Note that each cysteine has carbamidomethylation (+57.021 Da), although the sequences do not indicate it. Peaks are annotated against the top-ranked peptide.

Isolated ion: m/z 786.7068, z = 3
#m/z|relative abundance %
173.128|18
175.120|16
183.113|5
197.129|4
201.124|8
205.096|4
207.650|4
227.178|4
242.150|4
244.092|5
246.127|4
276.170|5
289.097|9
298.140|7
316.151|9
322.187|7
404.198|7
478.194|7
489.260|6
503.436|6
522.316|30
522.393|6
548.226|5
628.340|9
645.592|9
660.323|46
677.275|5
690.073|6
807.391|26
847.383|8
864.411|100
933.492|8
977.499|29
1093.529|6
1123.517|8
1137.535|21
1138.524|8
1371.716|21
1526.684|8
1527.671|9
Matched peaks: y1 +R = 175.120, y2 +F = 322.187, y6 = 660.323, y7 +F = 807.391, y7^2 = 404.198, y8 +G = 864.411, y9 +L = 977.499, y9^2 = 489.260, y10 +C = 1137.535, y13 +TCQ = 1526.684, b2 +LS = 201.124, b3 +D = 316.151, b9 = 933.492, b10 +C = 1093.529, y8-NH3 = 847.383, b2-H2O = 183.113, b3-H2O = 298.140, a2 = 173.128, internal-GF = 205.096, internal-DAG = 244.092, internal-FK = 276.170, internal-CQ = 289.097
Potential peptides: {"LSDAGFKLTCQCLGFGSGHFR": "99%"}
Modifications: only the fixed ones
Explained intensity: 71%
Cleavages seen: 12 of 20
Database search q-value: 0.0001
Organism: Mus musculus
Measured neutral mass: 2357.099 Da
Order not fixed by the main ion series: L1-S2, A4-L8, G16-H19

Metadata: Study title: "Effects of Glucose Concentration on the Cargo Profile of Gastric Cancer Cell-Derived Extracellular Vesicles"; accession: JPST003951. Sampled organism(s): Mus musculus. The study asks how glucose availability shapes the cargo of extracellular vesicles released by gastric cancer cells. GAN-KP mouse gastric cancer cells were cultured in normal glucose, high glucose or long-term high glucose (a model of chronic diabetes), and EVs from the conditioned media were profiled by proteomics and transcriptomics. Recorded for this sample: strain: GAN-KP gastric cancer cells; material: extracellular vesicles from conditioned medium. Peptides were produced with trypsin as the protease. Measurements were performed with Q Exactive as the instrument.